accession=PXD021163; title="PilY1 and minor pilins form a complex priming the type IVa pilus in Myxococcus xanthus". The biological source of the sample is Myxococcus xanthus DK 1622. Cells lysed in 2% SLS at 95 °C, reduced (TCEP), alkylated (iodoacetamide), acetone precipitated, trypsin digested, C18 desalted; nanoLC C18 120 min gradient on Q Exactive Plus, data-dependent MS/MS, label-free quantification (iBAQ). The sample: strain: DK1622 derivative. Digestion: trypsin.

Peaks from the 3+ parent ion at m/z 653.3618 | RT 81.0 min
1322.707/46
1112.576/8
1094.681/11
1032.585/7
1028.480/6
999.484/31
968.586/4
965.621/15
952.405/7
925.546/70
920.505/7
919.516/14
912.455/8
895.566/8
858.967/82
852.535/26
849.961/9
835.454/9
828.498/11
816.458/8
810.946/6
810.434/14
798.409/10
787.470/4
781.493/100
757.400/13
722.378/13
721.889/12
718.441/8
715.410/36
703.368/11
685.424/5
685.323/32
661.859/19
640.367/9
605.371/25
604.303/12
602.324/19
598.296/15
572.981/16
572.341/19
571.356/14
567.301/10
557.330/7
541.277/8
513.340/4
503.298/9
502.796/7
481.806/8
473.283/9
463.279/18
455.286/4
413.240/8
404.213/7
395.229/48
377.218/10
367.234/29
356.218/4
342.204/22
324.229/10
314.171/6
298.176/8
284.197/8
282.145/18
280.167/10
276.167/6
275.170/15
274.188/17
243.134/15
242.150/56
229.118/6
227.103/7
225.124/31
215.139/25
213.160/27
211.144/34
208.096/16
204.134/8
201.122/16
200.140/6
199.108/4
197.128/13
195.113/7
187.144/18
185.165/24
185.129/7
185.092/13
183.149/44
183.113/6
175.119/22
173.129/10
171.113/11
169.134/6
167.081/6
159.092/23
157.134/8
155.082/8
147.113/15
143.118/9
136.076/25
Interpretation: LQPPSIPLISNLSGHEAGK
How sure: very strong, 99%
Modifications: none
Elemental formula: C87H144N24O27
Monoisotopic mass: 1957.0633 Da
Share of listed intensity explained: 35%
Cleavages seen: 14 of 18
Protein match: Polyketide synthase (MXAN_4292, Q1D4F6)
Organism: Myxococcus xanthus
Neutral mass: 1957.064 Da
Explained peaks:
* 147.113 = y1
* 204.134 = y2
* 275.170 = y3
* 404.213 = y4
* 541.277 = y5
* 598.296 = y6
* 685.323 = y7
* 798.409 = y8
* 912.455 = y9
* 999.484 = y10
* 1112.576 = y11
* 1322.707 = y13
* 661.859 = y13^2
* 810.434 = y16^2
* 858.967 = y17^2
* 572.981 = y17^3
* 242.150 = b2
* 849.961 = y17-H2O^2
* 225.124 = b2-NH3
* 715.410 = b7-H2O
* 828.498 = b8-H2O
* 280.167 = PSI-H2O internal
* 282.145 = PPS internal
* 298.176 = PSI internal
* 324.229 = IPL internal
* 395.229 = PPSI internal
Probable second peptide in the scan: VLELAPIPVTVR [z=2] - y1 175.119, b2 213.160, y2 274.188, b3 342.204, b4 455.286, y5 571.356, y7 781.493, y8 852.535, y9 965.621